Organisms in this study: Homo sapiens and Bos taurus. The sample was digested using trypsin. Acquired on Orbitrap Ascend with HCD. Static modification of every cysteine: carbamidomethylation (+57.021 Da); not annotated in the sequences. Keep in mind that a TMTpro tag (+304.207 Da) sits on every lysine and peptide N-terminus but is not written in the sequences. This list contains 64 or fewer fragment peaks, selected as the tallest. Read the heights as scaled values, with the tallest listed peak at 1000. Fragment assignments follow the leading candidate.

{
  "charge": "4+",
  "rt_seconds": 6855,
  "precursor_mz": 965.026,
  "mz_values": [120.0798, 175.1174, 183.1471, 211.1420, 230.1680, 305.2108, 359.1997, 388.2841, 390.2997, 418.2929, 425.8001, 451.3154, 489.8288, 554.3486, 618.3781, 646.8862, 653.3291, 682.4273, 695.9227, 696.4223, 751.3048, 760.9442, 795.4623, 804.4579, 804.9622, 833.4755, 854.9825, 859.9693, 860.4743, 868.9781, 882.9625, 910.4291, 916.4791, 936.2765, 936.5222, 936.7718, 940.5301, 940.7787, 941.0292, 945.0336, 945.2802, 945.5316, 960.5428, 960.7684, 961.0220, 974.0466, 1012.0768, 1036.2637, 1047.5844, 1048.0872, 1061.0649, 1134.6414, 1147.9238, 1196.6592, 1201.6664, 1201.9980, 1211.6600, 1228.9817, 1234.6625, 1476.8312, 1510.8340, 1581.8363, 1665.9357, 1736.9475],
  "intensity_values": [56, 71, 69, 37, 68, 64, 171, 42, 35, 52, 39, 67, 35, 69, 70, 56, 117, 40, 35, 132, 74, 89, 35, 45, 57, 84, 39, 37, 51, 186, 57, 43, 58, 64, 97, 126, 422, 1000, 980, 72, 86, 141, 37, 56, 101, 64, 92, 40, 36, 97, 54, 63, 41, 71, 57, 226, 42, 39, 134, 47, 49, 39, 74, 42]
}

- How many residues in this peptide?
  25 residues.

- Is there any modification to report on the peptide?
  Yes. Reportable: phosphorylation on S22.

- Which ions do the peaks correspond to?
  120.0798 [imm. F]; 175.1174 [y1]; 305.2108 [cleaved tag]; 359.1997 [y3]; 390.2997 [a1]; 418.2929 [b1]; 425.8001 [b2(2+)]; 489.8288 [b3(2+)]; 554.3486 [b4(2+)]; 618.3781 [b5(2+)]; 646.8862 [b6(2+)]; 653.3291 [y6-H3PO4]; 696.4223 [b7(2+)]; 751.3048 [y6]; 760.9442 [b8(2+)]; 804.4579 [b9(2+)]; 804.9622 [b9(2+)+i]; 833.4755 [y12-H3PO4(2+)]; 859.9693 [b10-H2O(2+)]; 860.4743 [b10-H2O(2+)+i]; 868.9781 [b10(2+)]; 910.4291 [y8-H3PO4]; 940.5301 [precursor-H3PO4(4+)]; 940.7787 [precursor-H3PO4(4+)+i]; 941.0292 [precursor-H3PO4(4+)+2i]; 960.7684 [precursor-NH3(4+)]; 961.0220 [precursor-NH3(4+)+i]; 974.0466 [b12(2+)]; 1012.0768 [y15-H3PO4(2+)]; 1036.2637 [b19(3+)]; 1047.5844 [b13(2+)]; 1061.0649 [y15(2+)]; 1665.9357 [y12-H3PO4]; 1736.9475 [b10]

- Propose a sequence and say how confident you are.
  LKQEQGVESEPLFPILKQEPQS[+79.9663]PSR
Conf.: confident
Not ruled out: -